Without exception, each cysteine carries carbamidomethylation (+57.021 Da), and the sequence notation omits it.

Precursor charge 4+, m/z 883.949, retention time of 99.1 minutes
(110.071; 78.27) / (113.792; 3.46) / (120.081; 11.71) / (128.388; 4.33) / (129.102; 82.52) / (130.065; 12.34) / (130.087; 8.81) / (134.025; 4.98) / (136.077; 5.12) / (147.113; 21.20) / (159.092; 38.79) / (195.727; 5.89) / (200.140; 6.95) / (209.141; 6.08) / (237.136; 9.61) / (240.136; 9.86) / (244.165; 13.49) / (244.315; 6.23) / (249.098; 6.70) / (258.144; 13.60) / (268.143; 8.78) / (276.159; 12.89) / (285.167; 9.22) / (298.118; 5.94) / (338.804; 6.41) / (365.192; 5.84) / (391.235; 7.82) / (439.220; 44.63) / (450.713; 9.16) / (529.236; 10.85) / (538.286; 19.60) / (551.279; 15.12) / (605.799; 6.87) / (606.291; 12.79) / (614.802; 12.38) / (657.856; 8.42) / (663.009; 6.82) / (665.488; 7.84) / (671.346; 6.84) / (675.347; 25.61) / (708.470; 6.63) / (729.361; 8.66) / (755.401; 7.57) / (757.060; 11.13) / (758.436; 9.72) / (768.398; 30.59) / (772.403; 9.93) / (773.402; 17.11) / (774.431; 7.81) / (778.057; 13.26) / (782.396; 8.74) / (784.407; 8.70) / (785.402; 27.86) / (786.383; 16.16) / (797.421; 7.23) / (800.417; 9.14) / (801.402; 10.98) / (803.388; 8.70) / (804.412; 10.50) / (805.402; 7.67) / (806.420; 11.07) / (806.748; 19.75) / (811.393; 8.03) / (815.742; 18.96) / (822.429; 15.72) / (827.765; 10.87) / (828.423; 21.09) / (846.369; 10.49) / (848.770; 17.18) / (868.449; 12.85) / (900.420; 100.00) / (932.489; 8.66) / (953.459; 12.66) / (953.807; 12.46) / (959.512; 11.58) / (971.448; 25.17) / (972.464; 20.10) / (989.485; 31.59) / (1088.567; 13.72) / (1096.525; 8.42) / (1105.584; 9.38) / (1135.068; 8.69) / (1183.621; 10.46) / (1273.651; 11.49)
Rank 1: QRLGGGSEDAKEIM[Oxidation]QHRFFAGIVWQHVYEK (prob. 90%)
Modifications: oxidation on M14
Chemical formula: C158H238N46O45S
Monoisotopic mass: 3531.7470 Da
Intensity explained: 61%
Taxon: Homo sapiens
Neutral mass: 3531.767 Da
Explained peaks: b9 900.420 | y1-H2O 129.102 | Imm-H 110.071 | y3 439.220 | Imm-W 159.092 | y7 989.485 | b8 785.402 | y5 675.347 | b10 971.448 | y1 147.113 | y7-NH3 972.464 | y4 538.286 | b22 3+ 815.742 | b23 3+ 848.770 | y6-NH3 786.383 | y8 1088.567 | y2-H2O 258.144 | b21 3+ 778.057 | y2 276.159 | b12-NH3 2+ 606.291 | b25 3+ 953.459 | b12 2+ 614.802 | Imm-F 120.081 | y9-H2O 1183.621 | internal-HV 237.136 | b2 285.167 | b9 2+ 450.713 | y1-NH3 130.087 | b2-NH3 268.143 | y17 2+ 1096.525 | internal-AK 200.140 | b12-H2O 2+ 605.799 | b13 2+ 671.346 | internal-HV-CO 209.141 | internal-QHV 365.192 | Imm-Y 136.077

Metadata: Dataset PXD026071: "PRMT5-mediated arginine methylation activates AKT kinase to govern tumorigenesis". Biological source: Homo sapiens. Conditions of this sample: strain: HEK293T; material: cells; genotype: HA-AKT1 overexpression; time: 48 h post transfection; extract: HA immunoprecipitation, AKT1 gel band. Protease used: trypsin. The fragmentation method was HCD, and the measurements were made on Orbitrap Fusion Lumos.